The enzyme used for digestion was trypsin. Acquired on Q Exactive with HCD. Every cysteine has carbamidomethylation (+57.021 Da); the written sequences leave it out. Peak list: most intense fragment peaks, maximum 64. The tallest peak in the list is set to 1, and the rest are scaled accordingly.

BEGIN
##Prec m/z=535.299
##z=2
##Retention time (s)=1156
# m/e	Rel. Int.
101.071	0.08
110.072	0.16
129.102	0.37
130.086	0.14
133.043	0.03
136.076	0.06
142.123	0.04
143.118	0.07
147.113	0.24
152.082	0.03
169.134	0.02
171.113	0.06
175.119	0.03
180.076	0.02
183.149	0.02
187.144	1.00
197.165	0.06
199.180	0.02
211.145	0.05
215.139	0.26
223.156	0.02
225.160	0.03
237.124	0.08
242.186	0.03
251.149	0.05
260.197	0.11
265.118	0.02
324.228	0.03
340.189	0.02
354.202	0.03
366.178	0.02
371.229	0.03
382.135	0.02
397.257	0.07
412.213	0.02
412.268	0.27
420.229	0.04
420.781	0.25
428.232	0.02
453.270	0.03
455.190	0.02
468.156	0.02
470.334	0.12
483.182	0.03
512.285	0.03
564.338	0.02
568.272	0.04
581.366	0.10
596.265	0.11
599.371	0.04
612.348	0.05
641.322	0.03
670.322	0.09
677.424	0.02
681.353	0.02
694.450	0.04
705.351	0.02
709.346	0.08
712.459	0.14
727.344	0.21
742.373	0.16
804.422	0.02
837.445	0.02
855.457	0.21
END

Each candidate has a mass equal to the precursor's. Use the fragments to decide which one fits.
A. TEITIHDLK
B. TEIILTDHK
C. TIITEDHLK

TIITEDHLK, option C. Matched b and y ions by option: 3 for A, 1 for B and 9 for C.

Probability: 99%
Interpreted peaks:
147.11  y1
260.20  y2
397.26  y3
512.29  y4
641.32  y5
742.37  y6
855.46  y7
428.23  y7++
215.14  b2
129.10  y1-H2O
130.09  y1-NH3
242.19  y2-H2O
837.45  y7-H2O
187.14  a2
223.16  int HL-CO
251.15  int HL
366.18  int DHL
382.14  int EDH
483.18  int TEDH
110.07  H immonium